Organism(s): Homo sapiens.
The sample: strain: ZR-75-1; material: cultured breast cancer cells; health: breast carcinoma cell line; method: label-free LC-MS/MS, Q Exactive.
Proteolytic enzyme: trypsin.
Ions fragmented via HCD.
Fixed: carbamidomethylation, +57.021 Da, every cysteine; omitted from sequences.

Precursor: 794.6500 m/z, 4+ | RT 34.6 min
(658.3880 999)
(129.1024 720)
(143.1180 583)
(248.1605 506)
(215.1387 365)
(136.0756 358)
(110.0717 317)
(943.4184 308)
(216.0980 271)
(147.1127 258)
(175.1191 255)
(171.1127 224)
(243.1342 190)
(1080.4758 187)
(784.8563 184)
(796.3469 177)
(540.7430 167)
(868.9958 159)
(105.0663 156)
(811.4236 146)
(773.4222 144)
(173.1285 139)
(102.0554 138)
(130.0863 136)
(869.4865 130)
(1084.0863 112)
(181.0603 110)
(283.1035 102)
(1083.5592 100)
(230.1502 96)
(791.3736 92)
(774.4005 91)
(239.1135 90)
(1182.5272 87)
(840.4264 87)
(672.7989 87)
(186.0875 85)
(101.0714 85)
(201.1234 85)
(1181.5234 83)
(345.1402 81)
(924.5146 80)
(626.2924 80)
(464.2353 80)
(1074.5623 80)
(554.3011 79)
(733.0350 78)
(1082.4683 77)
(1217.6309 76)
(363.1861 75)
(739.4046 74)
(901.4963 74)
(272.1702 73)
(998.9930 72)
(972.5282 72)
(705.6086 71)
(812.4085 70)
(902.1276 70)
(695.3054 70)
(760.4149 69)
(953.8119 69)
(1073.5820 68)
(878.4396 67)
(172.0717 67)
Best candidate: GLEGNAN[Deamidated]SPAHLRGPEQTSGQTAKDPSVSIR [outside chance, 30%]; GLEGN[Deamidated]ANSPAHLRGPEQTSGQTAKDPSVSIR [outside chance, 25%]; GLEGNANSPAHLRGPEQ[Deamidated]TSGQTAKDPSVSIR [outside chance, 15%]; GLEGNANSPAHLRGPEQTSGQ[Deamidated]TAKDPSVSIR [outside chance, 15%]
Localization is not certain.
Organism: Homo sapiens; Observed mass: 3174.571 Da
Ions assigned for the leading candidate:
- imm(Q), 101.0714
- imm(E), 102.0554
- imm(H), 110.0717
- a2, 143.1180
- b2, 171.1127
- y1, 175.1191
- y5-18(2+), 272.1702
- y6, 658.3880
- y7, 773.4222
- y23(3+), 811.4236
- y24(3+), 840.4264
- y8, 901.4963
- y9, 972.5282
- y19-17(2+), 998.9930
- y10, 1073.5820